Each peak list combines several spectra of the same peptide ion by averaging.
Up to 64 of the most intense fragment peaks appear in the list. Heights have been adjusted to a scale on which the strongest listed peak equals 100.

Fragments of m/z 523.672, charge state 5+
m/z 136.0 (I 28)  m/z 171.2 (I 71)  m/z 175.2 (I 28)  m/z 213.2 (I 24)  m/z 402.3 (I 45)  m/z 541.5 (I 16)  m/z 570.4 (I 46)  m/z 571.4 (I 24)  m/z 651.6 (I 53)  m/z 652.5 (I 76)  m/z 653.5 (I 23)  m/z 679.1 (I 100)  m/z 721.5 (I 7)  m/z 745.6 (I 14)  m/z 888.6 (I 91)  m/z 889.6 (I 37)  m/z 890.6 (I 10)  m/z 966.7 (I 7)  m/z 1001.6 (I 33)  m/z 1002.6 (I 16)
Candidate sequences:
* VVINDGPSGC[+57.0215]QSVYHIHVHLLGGR, probability 0.90
Calculated mass: 2613.3234 Da
Share of listed intensity explained: 69%
Bond coverage: 7 of 23
Protein: 14 kDa zinc-binding protein (ZBP14, P42856)
Protein positions: 98-121
Organism: Zea mays
Peak annotations: {"y1": 175.2, "y4": 402.3, "y6": 652.5, "y8": 888.6, "y9": 1001.6, "y11(2+)": 651.6, "b5": 541.5, "a2": 171.2, "Imm-Y": 136.0, "y6 13C": 653.5, "y8 13C": 889.6, "y9 13C": 1002.6}

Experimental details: Species: Zea mays. Fragmentation used: HCD. Fragment masses are of low resolution, good to about 0.5 m/z.